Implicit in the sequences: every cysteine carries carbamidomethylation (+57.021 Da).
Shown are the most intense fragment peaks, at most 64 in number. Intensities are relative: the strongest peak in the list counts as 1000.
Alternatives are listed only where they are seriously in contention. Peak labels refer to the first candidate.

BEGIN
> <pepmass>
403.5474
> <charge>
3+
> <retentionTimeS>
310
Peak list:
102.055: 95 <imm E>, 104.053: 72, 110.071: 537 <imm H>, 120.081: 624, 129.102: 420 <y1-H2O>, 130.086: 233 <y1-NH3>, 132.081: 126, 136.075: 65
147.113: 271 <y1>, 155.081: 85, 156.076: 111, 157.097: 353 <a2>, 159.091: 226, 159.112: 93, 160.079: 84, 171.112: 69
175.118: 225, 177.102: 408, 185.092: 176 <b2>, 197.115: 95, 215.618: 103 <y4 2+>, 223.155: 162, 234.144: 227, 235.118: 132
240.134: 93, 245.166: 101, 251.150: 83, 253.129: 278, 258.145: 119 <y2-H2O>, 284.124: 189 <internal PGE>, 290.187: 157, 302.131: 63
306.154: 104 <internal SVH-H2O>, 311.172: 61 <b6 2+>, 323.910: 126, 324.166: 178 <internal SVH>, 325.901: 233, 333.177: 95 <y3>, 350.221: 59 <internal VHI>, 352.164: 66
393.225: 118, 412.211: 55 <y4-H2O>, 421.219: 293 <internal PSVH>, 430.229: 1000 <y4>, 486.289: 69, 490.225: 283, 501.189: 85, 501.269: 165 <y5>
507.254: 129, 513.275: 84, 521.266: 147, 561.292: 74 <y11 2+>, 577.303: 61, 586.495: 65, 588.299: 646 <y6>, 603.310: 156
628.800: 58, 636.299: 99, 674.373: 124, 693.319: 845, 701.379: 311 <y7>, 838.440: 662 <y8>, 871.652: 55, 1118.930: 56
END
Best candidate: SPSVHISAPGEK - 0.90; PSSVHISAPGEK - 0.05
The fragments do not clearly separate these candidates.
Modified residues: none
Formula: C52H85N15O18
Monoisotopic mass: 1207.6197 Da
Cleavages seen: 9 of 11
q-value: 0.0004
Neutral mass: 1207.620 Da

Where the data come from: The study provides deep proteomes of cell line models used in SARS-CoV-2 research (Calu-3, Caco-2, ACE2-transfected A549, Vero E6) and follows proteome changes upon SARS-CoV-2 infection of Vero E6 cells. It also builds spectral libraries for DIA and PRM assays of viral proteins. Recorded for this sample: material: cells. The protease here was trypsin. Measured on Orbitrap Fusion Lumos.